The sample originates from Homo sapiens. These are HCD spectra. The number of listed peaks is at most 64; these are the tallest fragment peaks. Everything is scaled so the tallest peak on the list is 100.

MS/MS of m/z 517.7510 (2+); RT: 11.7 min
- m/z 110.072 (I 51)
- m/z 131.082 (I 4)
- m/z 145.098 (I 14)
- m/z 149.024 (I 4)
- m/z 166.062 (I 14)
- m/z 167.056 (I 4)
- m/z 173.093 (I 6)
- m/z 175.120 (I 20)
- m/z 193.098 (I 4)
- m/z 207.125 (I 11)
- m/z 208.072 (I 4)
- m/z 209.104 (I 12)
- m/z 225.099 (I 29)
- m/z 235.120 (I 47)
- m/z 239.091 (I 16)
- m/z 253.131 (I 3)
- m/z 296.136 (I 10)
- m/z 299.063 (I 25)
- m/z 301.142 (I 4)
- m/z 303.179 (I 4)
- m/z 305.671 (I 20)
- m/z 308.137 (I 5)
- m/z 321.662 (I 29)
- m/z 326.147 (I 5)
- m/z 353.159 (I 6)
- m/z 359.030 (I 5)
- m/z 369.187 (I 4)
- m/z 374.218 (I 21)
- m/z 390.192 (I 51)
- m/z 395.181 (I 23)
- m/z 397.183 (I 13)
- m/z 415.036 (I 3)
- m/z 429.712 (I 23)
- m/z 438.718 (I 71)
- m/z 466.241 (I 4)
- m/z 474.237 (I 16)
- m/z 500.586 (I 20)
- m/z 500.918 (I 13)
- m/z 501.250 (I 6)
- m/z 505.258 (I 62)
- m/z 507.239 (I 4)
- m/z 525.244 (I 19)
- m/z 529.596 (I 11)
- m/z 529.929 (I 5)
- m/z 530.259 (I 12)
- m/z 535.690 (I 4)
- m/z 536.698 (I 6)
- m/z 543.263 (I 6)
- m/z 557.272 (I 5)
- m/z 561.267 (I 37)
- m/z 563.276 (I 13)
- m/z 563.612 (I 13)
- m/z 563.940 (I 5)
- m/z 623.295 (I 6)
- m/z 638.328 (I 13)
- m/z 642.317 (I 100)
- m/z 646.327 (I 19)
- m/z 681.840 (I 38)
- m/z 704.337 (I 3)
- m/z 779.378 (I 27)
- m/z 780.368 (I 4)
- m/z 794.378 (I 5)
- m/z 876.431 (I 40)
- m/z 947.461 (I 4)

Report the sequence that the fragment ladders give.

The precursor, m/z 517.7510 with charge state 2+, has neutral mass 1033.487 Da.

y fragments, read from the C-terminus, starting with one water and one proton (19.018):
y1 175.120: +156.102 = R
y2 303.179: +128.059 = Q
y3 374.218: +71.039 = A
y4 505.258: +131.040 = M
y5 642.317: +137.059 = H
y6 779.378: +137.061 = H
y7 876.431: +97.053 = P
y8 947.461: +71.030 = A
Remaining mass between the last y ion and MH+: 87.03 = S

Peptide: SAPHHMAQR | calculated mass: 1033.488 Da.

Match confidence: secure
Assigned peaks: Imm-H = 110.072, a2 = 131.082, y1 = 175.120, PH-CO internal = 207.125, PH internal = 235.120, y4 2+ = 253.131, y2 = 303.179, y5 2+ = 321.662, y3 = 374.218, y6 2+ = 390.192, y7 2+ = 438.718, y8 2+ = 474.237, y4 = 505.258, y5 = 642.317, y6 = 779.378, y7 = 876.431, y8 = 947.461